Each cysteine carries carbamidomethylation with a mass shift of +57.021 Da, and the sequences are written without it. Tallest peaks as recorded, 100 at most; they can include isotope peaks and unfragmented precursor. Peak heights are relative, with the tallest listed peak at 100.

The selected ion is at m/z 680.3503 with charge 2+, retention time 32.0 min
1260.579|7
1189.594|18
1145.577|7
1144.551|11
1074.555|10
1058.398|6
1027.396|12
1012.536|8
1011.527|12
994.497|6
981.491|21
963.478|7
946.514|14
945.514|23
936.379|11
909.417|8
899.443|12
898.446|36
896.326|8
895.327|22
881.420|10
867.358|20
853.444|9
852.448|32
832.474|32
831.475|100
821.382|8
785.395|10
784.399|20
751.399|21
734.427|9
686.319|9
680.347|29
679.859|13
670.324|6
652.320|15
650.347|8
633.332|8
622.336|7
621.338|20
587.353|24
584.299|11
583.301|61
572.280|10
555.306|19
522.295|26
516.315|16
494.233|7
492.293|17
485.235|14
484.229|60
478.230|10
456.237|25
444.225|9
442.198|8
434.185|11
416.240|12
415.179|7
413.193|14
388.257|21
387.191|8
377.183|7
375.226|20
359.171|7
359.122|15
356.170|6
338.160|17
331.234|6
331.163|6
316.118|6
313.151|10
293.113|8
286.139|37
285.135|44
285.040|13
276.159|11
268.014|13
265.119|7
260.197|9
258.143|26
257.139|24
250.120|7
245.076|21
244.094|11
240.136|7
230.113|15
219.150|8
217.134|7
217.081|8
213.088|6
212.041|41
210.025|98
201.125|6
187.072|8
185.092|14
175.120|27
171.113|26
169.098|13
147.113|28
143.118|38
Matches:
- VADENPFAQGALK (confident, 99%)
Calculated monoisotopic mass: 1358.6830 Da | Intensity explained: 29% | Backbone bonds with an ion: 11 of 12 | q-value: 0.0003 | Protein: Gelsolin (GSN, P06396) | Organism: Homo sapiens | Measured neutral mass: 1358.686 Da | Order not fixed by the main ion series: V1-A2
Peak labels:
147.11	y1+
260.20	y2+
331.23	y3+
388.26	y4+
516.32	y5+
587.35	y6+
734.43	y7+
831.48	y8+
416.24	y8++
945.51	y9+
1074.56	y10+
1189.59	y11+
171.11	b2+
415.18	b4+
143.12	a2+
258.14	a3+
387.19	a4+
680.35	prec++
359.12	int. DEN
359.17	int. NPF
444.23	int. PFAQ
572.28	int. PFAQGA
832.47	y8+ iso1
946.51	y9+ iso1

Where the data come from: Sample source (organism): Homo sapiens. Experimental condition: strain: HEK293T; material: cells; genotype: overexpression of GFP-USF2; treatment: GFP-Trap pull-down (bait GFP-USF2); extract: GFP-Trap eluate. Cleaved with trypsin. Precursors were fragmented using HCD; instrument: Orbitrap Exploris 240.